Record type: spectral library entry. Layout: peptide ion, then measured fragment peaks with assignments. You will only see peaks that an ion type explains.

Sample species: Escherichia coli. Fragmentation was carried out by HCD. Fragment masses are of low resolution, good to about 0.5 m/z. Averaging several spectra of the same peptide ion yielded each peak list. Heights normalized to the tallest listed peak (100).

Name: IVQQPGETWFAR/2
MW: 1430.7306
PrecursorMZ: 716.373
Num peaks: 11
469.4 3 b4
579.4 4 y4
680.4 10 y5
866.4 6 y7
867.4 2 y7 isotope
963.5 100 y8
964.5 39 y8 isotope
1074.5 10 y9-NH3
1091.6 17 y9
1092.6 8 y9 isotope
1219.6 11 y10
Est. probability: 0.99

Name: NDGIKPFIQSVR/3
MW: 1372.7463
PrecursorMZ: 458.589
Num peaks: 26
202.1 9 a2
213.0 4 b2-NH3
230.1 16 b2
245.2 8 y4++
257.2 3 y2-NH3
270.1 4 b3-NH3
274.3 5 y2
287.1 6 b3
361.3 35 y3
362.3 5 y3 isotope
424.0 18 y7++
471.3 8 y4-H2O
472.3 27 y4-NH3
473.3 8 y4-NH3 isotope
487.9 23 y8++
489.3 62 y4
490.2 15 y4 isotope
602.4 16 y5
603.3 5 y5 isotope
630.4 7 y11++
749.4 12 y6
750.3 4 y6 isotope
772.4 6 b7
846.5 100 y7
847.5 54 y7 isotope
974.6 7 y8
Est. probability: 0.99

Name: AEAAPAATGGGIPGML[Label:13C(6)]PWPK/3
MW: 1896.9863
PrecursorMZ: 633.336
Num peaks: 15
201.2 30 b2
227.2 16 y2-NH3
272.1 30 b3
343.2 14 b4
399.3 27 b10++
466.4 98 y8++
511.3 12 b6
582.3 12 b7
646.4 14 y5
683.3 15 b8
834.5 34 y7
835.5 13 y7 isotope
854.5 24 b11
931.6 100 y8
932.5 42 y8 isotope
Est. probability: 0.99